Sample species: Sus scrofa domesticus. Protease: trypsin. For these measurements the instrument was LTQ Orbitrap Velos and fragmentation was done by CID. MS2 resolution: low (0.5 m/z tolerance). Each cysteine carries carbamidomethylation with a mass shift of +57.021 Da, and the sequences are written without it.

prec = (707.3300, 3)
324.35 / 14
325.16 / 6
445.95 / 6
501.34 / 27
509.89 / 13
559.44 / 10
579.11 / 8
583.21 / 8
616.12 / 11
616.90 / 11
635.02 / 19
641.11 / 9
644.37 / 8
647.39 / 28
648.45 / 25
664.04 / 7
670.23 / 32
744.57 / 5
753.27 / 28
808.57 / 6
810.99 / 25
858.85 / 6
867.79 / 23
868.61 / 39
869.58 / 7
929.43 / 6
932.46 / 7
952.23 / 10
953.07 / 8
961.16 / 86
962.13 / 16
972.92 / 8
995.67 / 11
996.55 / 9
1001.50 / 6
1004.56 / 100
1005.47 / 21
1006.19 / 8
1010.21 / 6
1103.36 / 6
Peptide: ISGENDNCLVQQDPKM[Oxidation]QK
Posterior probability: 90%
Elemental formula: C85H142N26O33S2 | Monoisotopic mass: 2118.9674 Da | Matched intensity: 22% | Backbone bonds with an ion: 6 of 17 | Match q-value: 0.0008 | Residues the ladder does not order: I1-E4, N7-L9, Q11-D13, P14-K18
Peak labels:
324.35 / 14 y5++
325.16 / 6 none
445.95 / 6 none
501.34 / 27 b5
509.89 / 13 y8++
559.44 / 10 y9++
579.11 / 8 none
583.21 / 8 none
616.12 / 11 none
616.90 / 11 none
635.02 / 19 none
641.11 / 9 none
644.37 / 8 none
647.39 / 28 y5
648.45 / 25 none
664.04 / 7 none
670.23 / 32 none
744.57 / 5 none
753.27 / 28 y12++
808.57 / 6 none
810.99 / 25 none
858.85 / 6 none
867.79 / 23 y14++
868.61 / 39 none
869.58 / 7 none
929.43 / 6 none
932.46 / 7 none
952.23 / 10 none
953.07 / 8 none
961.16 / 86 none
962.13 / 16 none
972.92 / 8 none
995.67 / 11 none
996.55 / 9 none
1001.50 / 6 y8-NH3
1004.56 / 100 none
1005.47 / 21 none
1006.19 / 8 none
1010.21 / 6 none
1103.36 / 6 none